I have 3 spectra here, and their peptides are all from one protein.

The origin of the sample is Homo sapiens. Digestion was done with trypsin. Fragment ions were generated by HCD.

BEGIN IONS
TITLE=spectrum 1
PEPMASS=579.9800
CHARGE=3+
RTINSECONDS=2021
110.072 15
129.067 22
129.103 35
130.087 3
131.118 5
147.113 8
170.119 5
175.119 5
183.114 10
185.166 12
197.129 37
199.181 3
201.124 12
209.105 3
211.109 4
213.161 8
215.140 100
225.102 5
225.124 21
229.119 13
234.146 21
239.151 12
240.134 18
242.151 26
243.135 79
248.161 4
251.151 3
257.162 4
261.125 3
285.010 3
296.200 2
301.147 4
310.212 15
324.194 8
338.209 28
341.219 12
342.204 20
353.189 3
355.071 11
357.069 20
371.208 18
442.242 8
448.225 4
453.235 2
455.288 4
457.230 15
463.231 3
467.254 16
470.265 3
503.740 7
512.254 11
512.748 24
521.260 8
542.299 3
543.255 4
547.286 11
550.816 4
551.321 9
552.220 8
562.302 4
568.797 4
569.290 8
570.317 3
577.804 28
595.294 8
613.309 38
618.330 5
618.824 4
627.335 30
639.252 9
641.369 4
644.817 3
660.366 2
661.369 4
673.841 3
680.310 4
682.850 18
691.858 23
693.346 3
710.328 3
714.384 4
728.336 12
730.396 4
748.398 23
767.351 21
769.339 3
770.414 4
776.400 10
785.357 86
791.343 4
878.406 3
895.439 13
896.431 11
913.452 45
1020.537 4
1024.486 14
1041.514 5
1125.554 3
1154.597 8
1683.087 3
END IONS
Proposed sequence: EIIEVLQKGDGNAHSK 0.99
Ion assignments: {"y1": 147.113, "y2": 234.146, "y3": 371.208, "y4": 442.242, "y6": 613.309, "y7": 728.336, "y8": 785.357, "y9": 913.452, "y9^2+": 457.230, "y10": 1041.514, "y10^2+": 521.260, "y11": 1154.597, "y11^2+": 577.804, "y12^2+": 627.335, "y13^2+": 691.858, "y14^2+": 748.398, "b2": 243.135, "y1-H2O": 129.103, "y1-NH3": 130.087, "y6-H2O": 595.294, "y7-H2O": 710.328, "y8-H2O": 767.351, "y9-H2O": 895.439, "y9-NH3": 896.431, "y9-H2O^2+": 448.225, "y10-NH3": 1024.486, "y10-H2O^2+": 512.254, "y10-NH3^2+": 512.748, "y11-H2O^2+": 568.797, "y11-NH3^2+": 569.290, "y12-H2O^2+": 618.330, "y12-NH3^2+": 618.824, "y13-H2O^2+": 682.850, "b2-H2O": 225.124, "b3-H2O": 338.209, "b4-H2O": 467.254, "a2": 215.140, "int(VL-CO)": 185.166, "int(EV-CO)": 201.124, "int(AH)": 209.105, "int(EV-H2O)": 211.109, "int(VL)": 213.161, "int(EV)": 229.119, "int(LQ)": 242.151, "int(QK)": 257.162, "int(IEV-H2O)": 324.194, "int(VLQ)": 341.219, "int(IEV)": 342.204, "int(IIEV)": 455.288, "int(EVLQ)": 470.265, "immonium H": 110.072}

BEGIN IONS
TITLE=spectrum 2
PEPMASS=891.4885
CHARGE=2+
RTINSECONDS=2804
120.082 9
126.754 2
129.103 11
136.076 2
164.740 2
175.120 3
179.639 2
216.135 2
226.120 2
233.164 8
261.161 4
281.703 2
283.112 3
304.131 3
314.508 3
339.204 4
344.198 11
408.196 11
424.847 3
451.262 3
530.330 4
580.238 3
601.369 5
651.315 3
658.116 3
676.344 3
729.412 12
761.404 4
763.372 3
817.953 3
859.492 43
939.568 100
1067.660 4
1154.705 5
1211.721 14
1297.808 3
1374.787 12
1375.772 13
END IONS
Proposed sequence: FLM(ox)YGSKPQIAEIIR 0.99
Ion assignments: {"y1": 175.120, "y4": 530.330, "y5": 601.369, "y8": 939.568, "y9": 1067.660, "y10": 1154.705, "y11": 1211.721, "y12": 1374.787, "y13^2+": 761.404, "y14^2+": 817.953, "b2": 261.161, "b3": 408.196, "y13-CH4SO^2+": 729.412, "b3-CH4SO": 344.198, "b6-CH4SO": 651.315, "a2": 233.164, "precursor-CH4SO^2+": 859.492, "int(SK)": 216.135, "int(PQ)": 226.120, "int(PQI)": 339.204, "immonium F": 120.082, "immonium Y": 136.076}

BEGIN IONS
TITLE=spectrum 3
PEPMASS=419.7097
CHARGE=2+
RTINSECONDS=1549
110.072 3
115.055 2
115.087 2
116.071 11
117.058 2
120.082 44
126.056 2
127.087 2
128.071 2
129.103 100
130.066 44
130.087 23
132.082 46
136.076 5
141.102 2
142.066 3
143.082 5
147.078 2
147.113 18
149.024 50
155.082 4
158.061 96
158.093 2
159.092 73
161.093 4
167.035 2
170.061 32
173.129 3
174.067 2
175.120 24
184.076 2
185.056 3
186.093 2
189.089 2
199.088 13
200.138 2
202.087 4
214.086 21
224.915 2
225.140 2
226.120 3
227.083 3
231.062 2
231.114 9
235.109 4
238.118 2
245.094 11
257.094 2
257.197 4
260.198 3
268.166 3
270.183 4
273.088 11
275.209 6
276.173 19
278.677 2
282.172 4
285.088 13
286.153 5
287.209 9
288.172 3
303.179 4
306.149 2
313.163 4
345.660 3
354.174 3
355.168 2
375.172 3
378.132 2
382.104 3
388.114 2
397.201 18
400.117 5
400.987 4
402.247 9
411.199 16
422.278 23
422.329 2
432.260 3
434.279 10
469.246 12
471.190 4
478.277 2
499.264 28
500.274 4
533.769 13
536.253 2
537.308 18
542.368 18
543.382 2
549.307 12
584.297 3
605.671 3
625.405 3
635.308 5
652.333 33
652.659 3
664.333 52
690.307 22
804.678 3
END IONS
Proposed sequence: WDDFKK 0.99
Ion assignments: {"y1": 147.113, "y2": 275.209, "y3": 422.278, "y4": 537.308, "y5": 652.333, "y1-H2O": 129.103, "y1-NH3": 130.087, "y2-H2O": 257.197, "y5-NH3": 635.308, "precursor-NH3^2+": 411.199, "int(DDF)": 378.132, "immonium F": 120.082, "immonium W": 159.092}

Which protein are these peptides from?
Pumilio homolog 3 (PUM3, Q15397).

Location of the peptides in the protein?
WDDFKK (110-115), FLMYGSKPQIAEIIR (222-236), EIIEVLQKGDGNAHSK (457-472).

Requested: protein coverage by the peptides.
37 of the 648 residues, or 6%.